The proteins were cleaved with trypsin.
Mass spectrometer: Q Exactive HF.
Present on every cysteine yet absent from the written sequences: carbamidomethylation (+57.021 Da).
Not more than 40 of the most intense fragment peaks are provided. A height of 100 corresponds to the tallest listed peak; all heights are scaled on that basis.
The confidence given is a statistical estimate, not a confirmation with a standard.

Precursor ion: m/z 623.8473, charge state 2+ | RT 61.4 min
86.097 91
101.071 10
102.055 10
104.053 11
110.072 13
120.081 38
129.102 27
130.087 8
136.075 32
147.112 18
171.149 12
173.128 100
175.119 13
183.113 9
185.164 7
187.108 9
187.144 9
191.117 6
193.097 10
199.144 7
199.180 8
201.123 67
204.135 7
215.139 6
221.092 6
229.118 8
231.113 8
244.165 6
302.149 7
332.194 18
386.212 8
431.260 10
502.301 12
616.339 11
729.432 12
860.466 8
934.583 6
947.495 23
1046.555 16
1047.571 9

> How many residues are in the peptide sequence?
Length: 13 residues.

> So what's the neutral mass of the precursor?
1245.680 Da, obtained as 2 × (m/z − 1.00728).

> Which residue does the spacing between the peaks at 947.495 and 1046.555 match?
That is a gap of 99.060, so it matches valine (V) (residue mass 99.068).

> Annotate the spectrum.
y1 +K = 147.11; y2 +G = 204.14; y4 +GA = 332.19; y5 +V = 431.26; y6 +A = 502.30; y7 +N = 616.34; y8 +L = 729.43; y9 +M = 860.47; y10 +S = 947.50; y11 +V = 1046.56; b2 +TV = 201.12; y1-H2O = 129.10; y1-NH3 = 130.09; y2-NH3 = 187.11; b2-H2O = 183.11; a2 = 173.13; int VV-CO = 171.15; int VV = 199.14; imm(L/I) = 86.10; imm(M) = 104.05

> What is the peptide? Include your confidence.
TVVSMLNAVGAGK [0.90]